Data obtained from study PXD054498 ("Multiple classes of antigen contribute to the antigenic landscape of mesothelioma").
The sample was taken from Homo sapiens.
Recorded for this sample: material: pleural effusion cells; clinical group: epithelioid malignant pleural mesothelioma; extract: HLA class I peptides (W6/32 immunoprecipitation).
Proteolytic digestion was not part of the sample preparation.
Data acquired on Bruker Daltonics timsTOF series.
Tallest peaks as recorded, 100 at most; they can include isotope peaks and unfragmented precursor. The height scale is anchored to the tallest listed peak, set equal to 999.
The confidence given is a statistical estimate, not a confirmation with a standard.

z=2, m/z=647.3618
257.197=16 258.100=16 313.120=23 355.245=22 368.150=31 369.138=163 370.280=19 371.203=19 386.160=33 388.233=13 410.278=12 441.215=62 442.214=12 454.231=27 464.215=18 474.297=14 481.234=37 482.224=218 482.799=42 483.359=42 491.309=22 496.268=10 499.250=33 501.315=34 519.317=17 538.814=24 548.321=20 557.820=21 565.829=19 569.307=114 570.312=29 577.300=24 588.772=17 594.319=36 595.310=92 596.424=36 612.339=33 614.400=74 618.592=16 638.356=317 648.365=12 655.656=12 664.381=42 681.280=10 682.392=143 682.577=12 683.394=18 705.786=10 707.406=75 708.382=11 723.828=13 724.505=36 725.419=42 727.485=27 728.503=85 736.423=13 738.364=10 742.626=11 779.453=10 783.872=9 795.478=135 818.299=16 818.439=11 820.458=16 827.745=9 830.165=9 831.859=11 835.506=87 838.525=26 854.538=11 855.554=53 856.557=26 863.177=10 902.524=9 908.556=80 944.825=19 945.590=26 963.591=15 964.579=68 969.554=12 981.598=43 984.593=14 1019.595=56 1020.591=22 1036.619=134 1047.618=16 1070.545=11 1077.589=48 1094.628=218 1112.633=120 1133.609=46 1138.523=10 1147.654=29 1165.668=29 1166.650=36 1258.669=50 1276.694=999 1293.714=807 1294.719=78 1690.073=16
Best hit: QEQLLLKKMY
Confidence: secure
Mods: none; Calculated mass: 1292.7162 Da; Intensity explained: 63%; Bond coverage: 9 of 9; Source protein: Signal transducer and activator of transcription 1-alpha/beta (STAT1, P42224); Residues: 194-203; Taxon: Homo sapiens; Observed mass: 1292.709 Da; Residues the ladder does not order: none
Labelled peaks: 257.197 KK internal, 258.100 b2, 313.120 y2, 368.150 b3-H2O, 369.138 b3-NH3, 370.280 LKK internal, 386.160 b3, 388.233 KKM internal, 441.215 y3, 442.214 y3 M+1, 481.234 b4-H2O, 482.224 b4-NH3, 482.799 b8-NH3^2+, 483.359 LLKK internal, 491.309 b8^2+, 499.250 b4, 501.315 LKKM internal, 548.321 b9-NH3^2+, 569.307 y4, 570.312 y4 M+1, 594.319 b5-H2O, 595.310 b5-NH3, 612.339 b5, 638.356 prec-H2O^2+, 682.392 y5, 683.394 y5 M+1, 707.406 b6-H2O, 708.382 b6-NH3, 725.419 b6, 795.478 y6, 835.506 b7-H2O, 908.556 y7, 963.591 b8-H2O, 964.579 b8-NH3, 981.598 b8, 1019.595 y8-NH3, 1020.591 y8-NH3 M+1, 1036.619 y8, 1094.628 b9-H2O, 1112.633 b9, 1147.654 y9-H2O, 1165.668 y9, 1293.714 prec, 1294.719 prec M+1